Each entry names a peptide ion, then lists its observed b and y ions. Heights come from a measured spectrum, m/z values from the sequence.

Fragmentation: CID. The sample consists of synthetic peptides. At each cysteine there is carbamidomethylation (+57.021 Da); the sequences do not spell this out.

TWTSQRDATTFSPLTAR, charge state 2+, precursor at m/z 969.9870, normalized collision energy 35
288.134	4	b2+
347.204	3	y3+
389.182	3	b3+
446.748	1	y8++
460.288	3	y4+
473.723	1	b8++
476.214	1	b4+
497.272	4	y9++
524.246	1	b9++
557.341	20	y5+
574.770	1	b10++
590.304	1	y11++
604.273	2	b5+
644.373	20	y6+
648.304	1	b11++
668.354	4	y12++
732.384	8	y13++
740.347	3	b13++
760.374	15	b6+
775.900	6	y14++
791.441	20	y7+
796.889	1	b14++
826.424	8	y15++
847.413	3	b15++
875.401	84	b7+
882.931	1	b16++
892.489	23	y8+
919.463	7	y16++
946.438	12	b8+
993.536	26	y9+
1047.485	12	b9+
1064.573	100	y10+
1148.533	7	b10+
1179.600	36	y11+
1295.601	23	b11+
1335.702	2	y12+
1382.634	27	b12+
1463.760	1	y13+
1479.686	1	b13+
1550.792	1	y14+
1592.770	7	b14+
1651.840	1	y15+
1693.818	5	b15+
1764.855	9	b16+

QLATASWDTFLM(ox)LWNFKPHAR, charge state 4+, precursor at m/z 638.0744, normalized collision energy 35
203.459	1	y5+++
242.150	4	b2+
246.156	2	y2+
252.482	1	y6+++
304.685	3	y5++
313.187	3	b3+
352.523	1	y8+++
378.219	6	y6++
383.215	1	y3+
390.217	7	y9+++
414.235	2	b4+
435.241	18	y7++
439.229	5	y10+++
480.268	14	y4+
485.272	4	b5+
528.280	37	y8++
572.304	7	b6+
584.822	14	y9++
608.363	8	y5+
658.340	73	y10++
659.998	41	y15+++
689.009	83	y16+++
712.688	91	y17+++
714.882	100	y11++
746.370	38	y18+++
755.431	2	y6+
758.383	7	b7+
768.714	5	b19+++
770.049	40	y19+++
788.416	58	y12++
792.393	3	b20+++
807.744	7	y20+++
838.940	52	y13++
869.474	2	y7+
873.410	5	b8+
896.454	49	y14++
974.458	3	b9+
989.493	7	y15++
1033.009	7	y16++
1035.511	1	b17++
1055.553	1	y8+
1068.528	2	y17++
1119.052	1	y18++
1121.526	2	b10+
1152.567	1	b19++
1234.610	1	b11+
1315.673	1	y10+
1381.646	1	b12+

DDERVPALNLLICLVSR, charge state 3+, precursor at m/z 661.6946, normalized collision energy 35
262.151	9	y2+
317.671	2	y5++
356.667	4	b6++
360.104	3	b3+
361.219	8	y3+
374.213	8	y6++
392.185	3	b7++
430.755	4	y7++
448.727	2	b8++
474.303	10	y4+
487.297	10	y8++
505.749	9	b9++
516.205	8	b4+
544.318	18	y9++
562.291	60	b10++
615.273	21	b5+
618.833	100	b11++
634.334	95	y5+
636.379	23	y11++
675.375	23	b12++
684.905	6	y12++
712.326	2	b6+
734.439	7	y13++
747.418	91	y6+
755.390	7	b13++
783.363	2	b7+
811.932	8	b14++
812.490	6	y14++
860.502	21	y7+
861.466	33	b15++
896.447	9	b8+
904.982	7	b16++
934.525	3	y16++
973.586	2	y8+
1010.490	4	b9+
1087.629	1	y9+
1123.574	6	b10+
1236.658	6	b11+
1349.742	1	b12+
1368.803	1	y12+

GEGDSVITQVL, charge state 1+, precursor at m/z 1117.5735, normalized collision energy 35
359.120	3	b4+
359.229	3	y3+
446.152	1	b5+
460.277	3	y4+
545.220	3	b6+
573.361	6	y5+
658.304	13	b7+
672.429	1	y6+
759.352	10	b8+
759.461	10	y7+
887.411	29	b9+
931.509	2	y9+
986.479	100	b10+
1060.552	1	y10+

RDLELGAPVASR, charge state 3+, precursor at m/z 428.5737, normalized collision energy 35
167.098	1	y3++
175.119	1	y1+
257.635	1	b4++
262.151	2	y2+
265.158	100	y5++
300.677	3	y6++
314.177	2	b5++
329.188	3	y7++
333.188	6	y3+
342.687	6	b6++
378.206	90	b7++
385.730	3	y8++
432.257	1	y4+
476.267	4	b9++
511.785	4	b10++
514.262	3	b4+
529.309	57	y5+
555.301	1	b11++
600.346	1	y6+
627.346	3	b5+
657.368	2	y7+
684.367	10	b6+
755.405	36	b7+
770.452	1	y8+

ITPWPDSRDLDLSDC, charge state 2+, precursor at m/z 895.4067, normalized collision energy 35
294.075	1	y2+
312.192	1	b3+
381.107	2	y3+
477.246	1	b8++
494.192	2	y4+
497.219	1	y8++
498.271	1	b4+
591.301	1	b10++
595.324	1	b5+
598.248	1	y10++
609.218	1	y5+
646.775	2	y11++
648.815	1	b11++
705.357	2	b12++
710.351	1	b6+
722.303	2	y6+
739.814	2	y12++
788.341	100	y13++
797.383	1	b7+
806.386	5	b14++
837.329	1	y7+
838.865	6	y14++
953.484	1	b8+
993.431	1	y8+
1068.511	1	b9+
1080.463	6	y9+
1181.595	2	b10+
1195.490	3	y10+
1292.542	23	y11+
1296.622	3	b11+
1409.706	5	b12+
1478.622	1	y12+
1496.738	1	b13+
1575.674	3	y13+
1611.765	1	b14+

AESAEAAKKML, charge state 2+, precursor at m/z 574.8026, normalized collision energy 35
201.087	18	b2+
263.142	12	y2+
288.119	13	b3+
331.207	2	y6++
359.156	7	b4+
391.237	16	y3+
395.728	2	y7++
431.247	8	y8++
474.763	100	y9++
488.199	5	b5+
509.255	54	b10++
519.332	20	y4+
539.284	13	y10++
559.236	8	b6+
590.369	15	y5+
630.273	11	b7+
661.407	29	y6+
758.368	6	b8+
790.449	21	y7+
861.486	9	y8+
886.463	34	b9+
948.518	18	y9+
1017.503	2	b10+

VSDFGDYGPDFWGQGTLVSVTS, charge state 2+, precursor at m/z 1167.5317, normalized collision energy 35
393.198	6	y4+
449.203	2	b4+
492.266	4	y5+
506.225	4	b5+
605.350	2	y6+
621.251	26	b6+
763.420	2	y8+
784.315	70	b7+
841.336	20	b8+
891.478	5	y9+
938.389	4	b9+
948.500	18	y10+
1053.416	24	b10+
1134.579	7	y11+
1200.484	38	b11+
1281.647	3	y12+
1386.564	100	b12+
1396.674	3	y13+
1443.585	18	b13+
1493.727	6	y14+
1550.749	18	y15+
1571.644	45	b14+
1713.812	4	y16+
1729.713	2	b16+
1842.797	5	b17+
1941.865	6	b18+

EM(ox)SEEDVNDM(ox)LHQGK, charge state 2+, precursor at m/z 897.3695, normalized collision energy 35
277.085	3	b2+
332.193	20	y3+
364.117	3	b3+
422.703	1	y7++
469.252	35	y4+
479.724	1	y8++
493.160	5	b4+
529.258	2	y9++
582.336	20	y5+
622.202	8	b5+
651.293	14	y11++
715.814	12	y12++
729.371	84	y6+
731.777	3	b12++
737.229	19	b6+
759.330	59	y13++
795.806	4	b13++
824.317	37	b14++
832.848	19	y14++
836.298	21	b7+
844.398	41	y7+
950.341	5	b8+
958.441	100	y8+
1057.510	69	y9+
1065.368	25	b9+
1172.536	55	y10+
1212.403	4	b10+
1301.579	30	y11+
1325.487	10	b11+
1430.622	8	y12+
1462.546	25	b12+
1517.654	16	y13+
1590.605	14	b13+
1647.626	3	b14+

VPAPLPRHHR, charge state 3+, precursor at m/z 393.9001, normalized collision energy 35
156.593	1	y2++
175.119	2	y1+
197.128	6	b2+
225.122	1	y3++
268.166	3	b3+
303.173	1	y4++
312.178	1	y2+
351.699	1	y5++
365.218	1	b4+
366.232	1	b7++
408.241	1	y6++
449.237	1	y3+
456.767	23	y7++
478.302	1	b5+
492.286	36	y8++
503.291	3	b9++
540.812	100	y9++
575.355	1	b6+
605.338	1	y4+
702.391	1	y5+
731.456	1	b7+